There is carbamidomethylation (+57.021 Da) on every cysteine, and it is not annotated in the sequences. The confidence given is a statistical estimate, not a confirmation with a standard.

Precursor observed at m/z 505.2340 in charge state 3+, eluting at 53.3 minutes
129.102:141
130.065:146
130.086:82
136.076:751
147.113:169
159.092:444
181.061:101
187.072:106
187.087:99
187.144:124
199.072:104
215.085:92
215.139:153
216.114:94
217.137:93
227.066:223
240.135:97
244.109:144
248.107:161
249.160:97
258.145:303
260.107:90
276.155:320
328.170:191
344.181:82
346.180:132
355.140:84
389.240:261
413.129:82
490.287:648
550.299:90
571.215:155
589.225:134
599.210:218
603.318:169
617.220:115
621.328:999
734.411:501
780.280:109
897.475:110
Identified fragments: y(1) 147.113, y(2) 276.155, y(3) 389.240, y(4) 490.287, y(5) 621.328, y(6) 734.411, y(7) 897.475, b(5) 617.220, b(6) 780.280, y(1)-H2O 129.102, y(1)-NH3 130.086, y(2)-H2O 258.145, y(5)-H2O 603.318, b(2)-H2O 227.066, b(4)-H2O 413.129, b(5)-H2O 599.210, a(5) 589.225, int(EG) 187.072, int(TL-CO) 187.144, int(TL) 215.139, int(GW-CO) 216.114, int(GW) 244.109, int(LMT-H2O) 328.170, int(TLE) 344.181, int(LMT) 346.180, imm Y 136.076, imm W 159.092
Proposed sequence: EDEGWYLMTLEK [0.99]
PTMs: none | Error: -0.3 ppm | Source protein: Signaling lymphocytic activation molecule (SLAMF1, Q13291) | Protein positions: 113-124 | Order not fixed by the main ion series: E1-W5

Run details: The sample is from Homo sapiens. The protease here was trypsin. The fragmentation method was HCD.